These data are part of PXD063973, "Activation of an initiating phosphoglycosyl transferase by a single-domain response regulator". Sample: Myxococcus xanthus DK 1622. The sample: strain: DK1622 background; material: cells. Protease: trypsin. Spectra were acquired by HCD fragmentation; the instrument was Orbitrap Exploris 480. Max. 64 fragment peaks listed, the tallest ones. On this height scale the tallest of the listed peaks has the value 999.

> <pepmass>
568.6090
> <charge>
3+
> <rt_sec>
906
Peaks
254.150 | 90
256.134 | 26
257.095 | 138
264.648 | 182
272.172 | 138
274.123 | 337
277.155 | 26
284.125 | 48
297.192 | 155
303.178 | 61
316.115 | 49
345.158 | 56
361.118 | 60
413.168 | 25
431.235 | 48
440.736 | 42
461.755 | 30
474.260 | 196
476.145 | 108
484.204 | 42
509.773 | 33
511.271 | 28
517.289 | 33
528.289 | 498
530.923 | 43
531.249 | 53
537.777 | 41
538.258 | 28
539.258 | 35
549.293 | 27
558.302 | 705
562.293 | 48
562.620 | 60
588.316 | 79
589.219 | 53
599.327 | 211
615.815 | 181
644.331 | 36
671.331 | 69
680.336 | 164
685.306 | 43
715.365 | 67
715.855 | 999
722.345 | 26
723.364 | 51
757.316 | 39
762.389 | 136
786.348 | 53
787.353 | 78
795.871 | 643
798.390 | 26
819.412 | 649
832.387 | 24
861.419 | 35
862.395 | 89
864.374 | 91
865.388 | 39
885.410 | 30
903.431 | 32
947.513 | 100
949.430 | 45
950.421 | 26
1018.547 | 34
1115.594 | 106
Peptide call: LC(cam)AEDPAKGYAPQAGR
Probability correct: 99%
Chemical formula: C72H114N22O24S | Calculated monoisotopic mass: 1702.8097 Da | Mass error: -2.7 ppm | Share of listed intensity explained: 79% | Bond coverage: 13 of 15 | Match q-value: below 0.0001 | Taxon: Myxococcus xanthus | Neutral mass: 1702.805 Da
Peak assignments:
- 303.178: y3
- 431.235: y4
- 528.289: y5
- 264.648: y5++
- 599.327: y6
- 762.389: y7
- 819.412: y8
- 947.513: y9
- 474.260: y9++
- 1018.547: y10
- 509.773: y10++
- 1115.594: y11
- 558.302: y11++
- 615.815: y12++
- 680.336: y13++
- 715.855: y14++
- 795.871: y15++
- 274.123: b2
- 345.158: b3
- 757.316: b7
- 885.410: b8
- 256.134: y5-NH3++
- 671.331: y13-H2O++
- 787.353: y15-NH3++
- 284.125: int(DPA)
- 297.192: int(PAK)
- 316.115: int(AED)
- 361.118: int(C(cam)AE)
- 413.168: int(AEDP)
- 476.145: int(C(cam)AED)
- 588.316: int(PAKGYA)